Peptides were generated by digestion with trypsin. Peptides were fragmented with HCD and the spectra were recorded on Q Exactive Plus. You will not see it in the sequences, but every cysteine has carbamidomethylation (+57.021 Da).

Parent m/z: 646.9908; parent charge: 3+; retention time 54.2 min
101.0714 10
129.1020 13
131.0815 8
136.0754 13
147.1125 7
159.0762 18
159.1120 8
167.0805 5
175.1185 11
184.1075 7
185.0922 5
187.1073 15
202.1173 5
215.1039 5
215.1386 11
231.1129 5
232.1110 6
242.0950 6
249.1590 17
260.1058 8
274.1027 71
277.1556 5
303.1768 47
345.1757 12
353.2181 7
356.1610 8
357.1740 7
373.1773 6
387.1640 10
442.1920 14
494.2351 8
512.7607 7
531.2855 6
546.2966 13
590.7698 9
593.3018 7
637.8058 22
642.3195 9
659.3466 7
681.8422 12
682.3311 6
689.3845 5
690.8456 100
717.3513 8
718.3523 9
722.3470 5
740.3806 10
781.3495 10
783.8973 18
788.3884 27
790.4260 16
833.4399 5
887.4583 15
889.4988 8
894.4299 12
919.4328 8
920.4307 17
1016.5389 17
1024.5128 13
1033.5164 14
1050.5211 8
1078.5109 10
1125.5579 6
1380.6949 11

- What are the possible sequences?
  1. TGDVSVPSATHVELQDQR (confidence 0.99)

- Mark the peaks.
  101.0714 is imm(Q) | 131.0815 is a2 | 159.0762 is b2 | 159.1120 is int VS-28 | 167.0805 is int PS-18 | 175.1185 is y1 | 185.0922 is int PS | 187.1073 is int VS | 215.1039 is int DV | 274.1027 is b3 | 303.1768 is y2 | 357.1740 is int LQD | 442.1920 is b5-18 | 494.2351 is int PSATH | 512.7607 is y8^2 | 593.3018 is int PSATHV | 642.3195 is y11^2 | 659.3466 is y5 | 681.8422 is y12-18^2 | 682.3311 is y12-17^2 | 690.8456 is y12^2 | 740.3806 is y13^2 | 783.8973 is y14^2 | 788.3884 is y6 | 887.4583 is y7 | 1024.5128 is y8 | 1125.5579 is y9 | 1380.6949 is y12

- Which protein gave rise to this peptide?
  Protein ARMADILLO REPEAT KINESIN1 (AXG93_641s1030, A0A176W2I2), residues 238 to 255 (not unique: other genes encoding it, 1).

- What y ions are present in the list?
  y1, y2, y5, y6, y7, y8, y9, y11, y12, y13 and y14.

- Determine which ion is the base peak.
  m/z 690.8456, ion y12^2, the last 12 residues (PSATHVELQDQR), charge 2+.